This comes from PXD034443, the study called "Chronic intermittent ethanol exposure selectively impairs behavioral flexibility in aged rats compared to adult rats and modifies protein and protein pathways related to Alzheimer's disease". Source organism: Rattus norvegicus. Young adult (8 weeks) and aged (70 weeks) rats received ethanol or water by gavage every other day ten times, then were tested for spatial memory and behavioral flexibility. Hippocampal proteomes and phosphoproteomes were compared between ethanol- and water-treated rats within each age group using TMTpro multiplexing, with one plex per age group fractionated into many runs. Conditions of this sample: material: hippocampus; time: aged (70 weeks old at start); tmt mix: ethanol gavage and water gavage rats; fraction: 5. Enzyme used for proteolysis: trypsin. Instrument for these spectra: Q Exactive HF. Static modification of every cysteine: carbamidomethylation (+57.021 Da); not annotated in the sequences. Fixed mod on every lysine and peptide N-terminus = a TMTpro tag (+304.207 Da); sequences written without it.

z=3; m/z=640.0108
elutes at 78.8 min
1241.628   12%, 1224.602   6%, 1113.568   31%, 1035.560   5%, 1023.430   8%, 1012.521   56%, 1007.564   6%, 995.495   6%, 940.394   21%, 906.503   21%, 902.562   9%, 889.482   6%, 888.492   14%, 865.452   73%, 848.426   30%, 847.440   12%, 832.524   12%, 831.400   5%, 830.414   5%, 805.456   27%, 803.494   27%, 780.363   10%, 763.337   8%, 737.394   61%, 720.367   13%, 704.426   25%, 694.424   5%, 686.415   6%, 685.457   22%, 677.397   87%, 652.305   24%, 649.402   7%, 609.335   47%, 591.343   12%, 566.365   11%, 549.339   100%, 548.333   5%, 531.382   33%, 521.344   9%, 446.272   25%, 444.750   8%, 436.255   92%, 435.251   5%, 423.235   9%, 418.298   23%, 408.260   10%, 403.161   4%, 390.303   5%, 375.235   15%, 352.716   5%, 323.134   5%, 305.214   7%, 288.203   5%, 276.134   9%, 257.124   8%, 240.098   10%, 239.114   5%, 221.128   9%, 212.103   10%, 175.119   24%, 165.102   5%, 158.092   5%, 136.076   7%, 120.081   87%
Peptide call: MIQQTFQQYASLR
Estimated confidence: 0.99
Modified residues: only the fixed ones
Chemical formula: C79[13C]7H137N21[15N]2O24S
Precursor mass error: +0.1 ppm
Share of listed intensity explained: 72%
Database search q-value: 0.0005
Protein match: Protein-tyrosine kinase 2-beta (Ptk2b, P70600)
Organism: Rattus norvegicus
Stretches of unproven order: none
Explained peaks: b2 = 549.339 | b1 = 436.255 | Imm-F = 120.081 | b3 = 677.397 | y7 = 865.452 | y6 = 737.394 | y8 = 1012.521 | y5 = 609.335 | y9 = 1113.568 | y7-NH3 = 848.426 | b4 = 805.456 | y4 = 446.272 | y1 = 175.119 | b5 = 906.503 | y3 = 375.235 | b5-H2O = 888.492 | y6-NH3 = 720.367 | y7-H2O = 847.440 | y10 = 1241.628 | a1 = 408.260 | a2 = 521.344 | int FQ = 276.134 | int QQ = 257.124 | Imm-Y = 136.076 | whole tag = 305.214 | a3 = 649.402 | y8-NH3 = 995.495 | b5-NH3 = 889.482 | y10-NH3 = 1224.602 | y1-NH3 = 158.092 | y2 = 288.203 | b6-H2O = 1035.560